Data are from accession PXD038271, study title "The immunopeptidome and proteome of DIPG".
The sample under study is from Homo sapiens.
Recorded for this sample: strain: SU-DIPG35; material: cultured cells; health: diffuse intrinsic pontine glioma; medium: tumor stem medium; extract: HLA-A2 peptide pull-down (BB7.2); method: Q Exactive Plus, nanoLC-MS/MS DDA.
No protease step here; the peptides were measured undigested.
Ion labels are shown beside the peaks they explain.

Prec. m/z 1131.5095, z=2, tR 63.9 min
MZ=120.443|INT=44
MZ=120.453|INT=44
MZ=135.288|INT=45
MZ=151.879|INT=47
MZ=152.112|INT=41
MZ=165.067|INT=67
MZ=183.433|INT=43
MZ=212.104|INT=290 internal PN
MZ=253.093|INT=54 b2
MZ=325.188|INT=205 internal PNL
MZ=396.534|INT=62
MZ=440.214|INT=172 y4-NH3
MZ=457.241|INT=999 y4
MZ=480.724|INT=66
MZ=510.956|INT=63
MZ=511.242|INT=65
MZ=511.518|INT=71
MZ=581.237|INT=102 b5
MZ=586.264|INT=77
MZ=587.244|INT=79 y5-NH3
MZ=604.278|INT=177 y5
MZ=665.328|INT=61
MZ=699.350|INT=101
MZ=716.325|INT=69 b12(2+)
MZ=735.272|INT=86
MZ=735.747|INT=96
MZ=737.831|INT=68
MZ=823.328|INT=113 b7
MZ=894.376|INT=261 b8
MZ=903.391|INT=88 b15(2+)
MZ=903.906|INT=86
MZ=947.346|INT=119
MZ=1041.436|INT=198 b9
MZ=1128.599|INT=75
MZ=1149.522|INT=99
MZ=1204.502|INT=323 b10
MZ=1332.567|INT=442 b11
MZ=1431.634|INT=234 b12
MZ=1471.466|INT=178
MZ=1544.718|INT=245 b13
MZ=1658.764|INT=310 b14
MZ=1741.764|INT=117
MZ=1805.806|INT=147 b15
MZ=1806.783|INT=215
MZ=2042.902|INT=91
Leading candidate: HDEAQQNAFYQVLNM[+15.9949]PNLN
Reliability: 99%
Alternatives: none
Elemental formula: C97H144N28O33S
Mass error: -5.6 ppm
Bond coverage: 11 of 18
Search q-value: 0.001
Source protein: Immunoglobulin G-binding protein A (spa, P38507)
Species: Staphylococcus aureus
Observed mass: 2261.004 Da
Stretches of unproven order: H1-D2, E3-Q5, Q6-N7, P16-N19